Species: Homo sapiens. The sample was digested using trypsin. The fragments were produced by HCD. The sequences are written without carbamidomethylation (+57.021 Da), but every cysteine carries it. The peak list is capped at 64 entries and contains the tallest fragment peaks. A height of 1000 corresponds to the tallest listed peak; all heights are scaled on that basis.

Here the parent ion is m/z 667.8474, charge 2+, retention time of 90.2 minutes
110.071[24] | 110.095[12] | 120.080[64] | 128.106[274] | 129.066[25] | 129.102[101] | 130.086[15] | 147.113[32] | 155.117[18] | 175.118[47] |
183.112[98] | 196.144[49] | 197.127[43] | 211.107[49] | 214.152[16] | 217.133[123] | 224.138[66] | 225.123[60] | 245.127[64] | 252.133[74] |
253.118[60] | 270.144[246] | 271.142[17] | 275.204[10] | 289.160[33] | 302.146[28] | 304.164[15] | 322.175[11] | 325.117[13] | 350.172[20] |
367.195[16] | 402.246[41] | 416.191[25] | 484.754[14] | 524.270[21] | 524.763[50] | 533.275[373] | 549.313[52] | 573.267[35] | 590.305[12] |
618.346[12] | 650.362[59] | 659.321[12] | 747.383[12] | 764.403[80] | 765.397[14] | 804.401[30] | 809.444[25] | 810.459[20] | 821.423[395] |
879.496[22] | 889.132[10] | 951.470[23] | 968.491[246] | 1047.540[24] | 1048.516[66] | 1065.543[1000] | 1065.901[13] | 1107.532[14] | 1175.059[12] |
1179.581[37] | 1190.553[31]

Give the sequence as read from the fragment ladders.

With m/z 667.8474 and charge 2+, the precursor has a neutral mass of 1333.680 Da.

Stepping through the y ions from the C-terminus, beginning from water plus a proton (19.018):
y1 175.118: +156.100 = R
y2 289.160: +114.042 = N
y3 402.246: +113.086 = L/I
y4 549.313: +147.067 = F
y5 650.362: +101.049 = T
y6 764.403: +114.041 = N
y7 821.423: +57.020 = G
y8 968.491: +147.068 = F
y9 1065.543: +97.052 = P
y10 1179.581: +114.038 = N
Gap between the last y ion and the whole peptide (MH+): 155.11 = L/I with the terminal +42.01

b series from the N-terminal end, starting value H+ (1.007):
b 270.144: +269.137 = a gap, not read here
b 367.195: +97.051 = P

The peptide that matches is (+42.01)-LNPFGNTFLNR, with a calculated mass of 1333.678 Da. The steps do not tell L from I, so the letters chosen there are not shown by the ladders.

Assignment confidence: 0.99
What each peak is:
1065.543: y9
821.423: y7
533.275: y9++
128.106: a1
270.144: b2
968.491: y8
217.133: int. PF-CO
764.403: y6
252.133: b2-H2O
1048.516: y9-NH3
120.080: immonium F
245.127: int. PF
253.118: b2-NH3
650.362: y5
549.313: y4
524.763: y9-NH3++
175.118: y1
402.246: y3
1179.581: y10
289.160: y2
804.401: y7-NH3
302.146: int. PFG
416.191: int. NPFG
1047.540: y9-H2O
951.470: y8-NH3
524.270: y9-H2O++
350.172: b3-NH3
367.195: b3
484.754: y8++
747.383: y6-NH3